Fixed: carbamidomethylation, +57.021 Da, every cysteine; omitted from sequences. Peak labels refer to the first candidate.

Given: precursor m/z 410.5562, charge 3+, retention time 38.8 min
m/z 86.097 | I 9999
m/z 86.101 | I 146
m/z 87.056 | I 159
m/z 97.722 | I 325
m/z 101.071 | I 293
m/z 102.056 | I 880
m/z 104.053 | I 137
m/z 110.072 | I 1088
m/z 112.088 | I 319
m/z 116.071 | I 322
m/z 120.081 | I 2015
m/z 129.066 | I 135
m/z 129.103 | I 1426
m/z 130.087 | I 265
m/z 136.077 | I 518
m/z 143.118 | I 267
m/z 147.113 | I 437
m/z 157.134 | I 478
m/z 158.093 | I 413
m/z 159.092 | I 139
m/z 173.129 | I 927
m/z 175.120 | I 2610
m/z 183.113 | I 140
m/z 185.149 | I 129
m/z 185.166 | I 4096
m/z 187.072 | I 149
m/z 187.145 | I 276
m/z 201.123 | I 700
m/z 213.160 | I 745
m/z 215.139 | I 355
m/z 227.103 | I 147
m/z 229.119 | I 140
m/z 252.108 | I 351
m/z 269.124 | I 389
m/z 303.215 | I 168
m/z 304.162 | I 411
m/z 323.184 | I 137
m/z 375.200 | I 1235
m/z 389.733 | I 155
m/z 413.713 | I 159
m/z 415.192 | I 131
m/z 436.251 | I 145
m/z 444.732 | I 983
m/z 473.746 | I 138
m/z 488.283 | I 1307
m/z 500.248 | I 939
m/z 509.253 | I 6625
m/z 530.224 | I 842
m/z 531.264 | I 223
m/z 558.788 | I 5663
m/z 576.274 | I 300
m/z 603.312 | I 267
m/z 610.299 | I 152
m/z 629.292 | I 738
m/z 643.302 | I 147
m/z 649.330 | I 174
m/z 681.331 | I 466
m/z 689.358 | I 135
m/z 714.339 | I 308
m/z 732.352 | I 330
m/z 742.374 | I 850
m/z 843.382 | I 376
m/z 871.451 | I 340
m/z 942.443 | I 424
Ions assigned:
- 86.097: imm L/I
- 509.253: y8++
- 558.788: y9++
- 185.166: a2
- 175.120: y1
- 488.283: y4
- 375.200: y3
- 444.732: y7++
- 500.248: y8-H2O++
- 102.056: imm E
- 742.374: b6
- 530.224: int ERED
- 213.160: b2
- 201.123: int VE-CO
- 158.093: y1-NH3
- 304.162: y2
- 732.352: y6
- 112.088: imm R-NH3
- 714.339: y6-H2O
- 603.312: y5
- 229.119: int VE
- 415.192: int ERE
Peptide call: LVEREDIAER
Estimated probability: 99%
Other contenders: none
Modifications: none | Molecular formula: C51H88N16O19 | Monoisotopic mass: 1228.6412 Da | Mass error: +4.6 ppm | Share of listed intensity explained: 72% | Cleavages seen: 9 of 9 | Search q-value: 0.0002 | Protein's organism: Nematostella vectensis | Order not fixed by the main ion series: none

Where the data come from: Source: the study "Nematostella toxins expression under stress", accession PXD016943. The analysed material came from Nematostella vectensis. The sample: material: whole polyps (3 females pooled); strain: North Carolina population; treatment: control (20 °C, normal conditions). Protein cleavage by trypsin. Instrument = Q Exactive; fragmentation = HCD.